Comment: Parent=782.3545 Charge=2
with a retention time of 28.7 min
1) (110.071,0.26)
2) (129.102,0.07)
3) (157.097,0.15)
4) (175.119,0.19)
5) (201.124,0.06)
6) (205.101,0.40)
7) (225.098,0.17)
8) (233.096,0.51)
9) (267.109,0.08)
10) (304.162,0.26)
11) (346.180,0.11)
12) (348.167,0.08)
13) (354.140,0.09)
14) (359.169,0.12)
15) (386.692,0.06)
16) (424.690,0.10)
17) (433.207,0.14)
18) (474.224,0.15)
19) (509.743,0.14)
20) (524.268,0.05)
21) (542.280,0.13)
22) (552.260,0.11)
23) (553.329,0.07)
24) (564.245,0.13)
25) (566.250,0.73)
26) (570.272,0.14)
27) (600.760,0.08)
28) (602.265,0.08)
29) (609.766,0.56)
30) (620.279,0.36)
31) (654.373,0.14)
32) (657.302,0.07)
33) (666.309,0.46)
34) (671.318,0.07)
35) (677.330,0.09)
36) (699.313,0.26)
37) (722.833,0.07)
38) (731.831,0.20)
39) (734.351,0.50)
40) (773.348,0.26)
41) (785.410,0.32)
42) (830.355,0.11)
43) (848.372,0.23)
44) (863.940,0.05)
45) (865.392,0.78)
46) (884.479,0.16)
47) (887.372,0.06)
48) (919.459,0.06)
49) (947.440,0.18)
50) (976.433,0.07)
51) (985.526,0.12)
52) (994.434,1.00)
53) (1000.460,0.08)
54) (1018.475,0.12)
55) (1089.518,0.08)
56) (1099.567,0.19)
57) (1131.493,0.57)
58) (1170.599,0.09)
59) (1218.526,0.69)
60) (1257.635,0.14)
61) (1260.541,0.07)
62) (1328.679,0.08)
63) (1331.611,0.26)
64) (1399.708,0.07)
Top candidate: TMLSHEMGLMEER
Conf.: 99%
Modifications: none
Molecular formula: C63H106N18O22S3
Monoisotopic mass: 1562.6891 Da
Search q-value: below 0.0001
Measured neutral mass: 1562.694 Da
Stretches of unproven order: none
Fragment ions:
imm. H	110.071
y1	175.119
internal LS	201.124
a2	205.101
internal SH	225.098
b2	233.096
internal HE	267.109
y2	304.162
b3	346.180
internal SHE	354.140
y6-17^2	359.169
y7-17^2	424.690
b4	433.207
a5	542.280
b5-18	552.260
y4	564.245
b10^2	566.250
b5	570.272
y10-18^2	600.760
y10^2	609.766
y11-18^2	657.302
y11^2	666.309
a6	671.318
y5	677.330
b6	699.313
y12^2	731.831
y6	734.351
p-18^2	773.348
b7	830.355
y7-17	848.372
y7	865.392
b8	887.372
y8	994.434
b9	1000.460
b10	1131.493
y10	1218.526
b11	1260.541
y11	1331.611

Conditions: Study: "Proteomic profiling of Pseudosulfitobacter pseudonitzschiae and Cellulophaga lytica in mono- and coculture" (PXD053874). Species listed for the study: Cellulophaga lytica and Pseudosulfitobacter pseudonitzschiae. Enzyme: trypsin. Instrument: Orbitrap Exploris 480 (fragmentation by HCD).